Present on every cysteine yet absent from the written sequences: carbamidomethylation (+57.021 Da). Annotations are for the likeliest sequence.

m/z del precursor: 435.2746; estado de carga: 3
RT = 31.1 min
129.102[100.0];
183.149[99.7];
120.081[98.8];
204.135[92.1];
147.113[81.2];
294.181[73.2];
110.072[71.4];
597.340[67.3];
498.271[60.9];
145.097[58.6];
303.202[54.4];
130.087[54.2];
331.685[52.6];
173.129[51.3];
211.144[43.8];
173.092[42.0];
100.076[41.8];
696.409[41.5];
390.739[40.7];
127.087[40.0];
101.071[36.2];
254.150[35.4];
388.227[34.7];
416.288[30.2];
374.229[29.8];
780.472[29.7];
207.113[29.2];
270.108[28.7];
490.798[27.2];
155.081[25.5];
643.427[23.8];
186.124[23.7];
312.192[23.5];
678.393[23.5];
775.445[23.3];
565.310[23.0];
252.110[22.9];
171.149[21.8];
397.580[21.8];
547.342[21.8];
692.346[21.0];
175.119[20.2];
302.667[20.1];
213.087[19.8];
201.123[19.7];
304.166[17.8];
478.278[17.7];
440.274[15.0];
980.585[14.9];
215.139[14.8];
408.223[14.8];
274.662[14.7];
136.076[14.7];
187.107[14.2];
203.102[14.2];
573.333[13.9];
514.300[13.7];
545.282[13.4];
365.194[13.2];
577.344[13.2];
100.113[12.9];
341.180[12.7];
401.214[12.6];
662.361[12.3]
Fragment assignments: 147.11 = y1 +K; 204.14 = y2 +G; 303.20 = y3 +V; 416.29 = y4 +I; 780.47 = y7 +HNI; 390.74 = y7++; 440.27 = y8++ +V; 980.59 = y9 +T; 490.80 = y9++; 547.34 = y10++ +L; 397.58 = y11+++ +P; 211.14 = b2 +IP; 775.45 = b7; 388.23 = b7++; 129.10 = y1-H2O; 130.09 = y1-NH3; 186.12 = y2-H2O; 187.11 = y2-NH3; 183.15 = a2; 294.18 = int(PLT-H2O); 312.19 = int(PLT); 365.19 = int(HNI); 478.28 = int(HNII); 662.36 = int(PLTVHN); 110.07 = imm. H
Proposed sequence: IPLTVHNIIVGK (confidence 0.99)
Mods: none; Elemental formula: C61H106N16O15; Theoretical neutral mass: 1302.8024 Da; Precursor mass error: -0.3 ppm; Matched intensity: 48%; Bond coverage: 10 of 11; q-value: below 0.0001; Protein match: Oxysterol-binding protein (EmuJ_000850900, A0A068YCB1); Protein positions: 525-536; Residues the ladder does not order: H6-N7

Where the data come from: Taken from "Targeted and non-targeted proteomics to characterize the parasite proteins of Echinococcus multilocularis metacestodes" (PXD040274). The specimen is from Echinococcus multilocularis. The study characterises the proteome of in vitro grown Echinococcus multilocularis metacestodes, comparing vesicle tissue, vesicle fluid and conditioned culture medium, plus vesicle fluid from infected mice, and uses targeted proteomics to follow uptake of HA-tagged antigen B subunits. Sample conditions: material: metacestode vesicle tissue; method: nanoLC C18, Q Exactive, data-dependent label-free. The digest was prepared with trypsin. Fragmentation was carried out by HCD.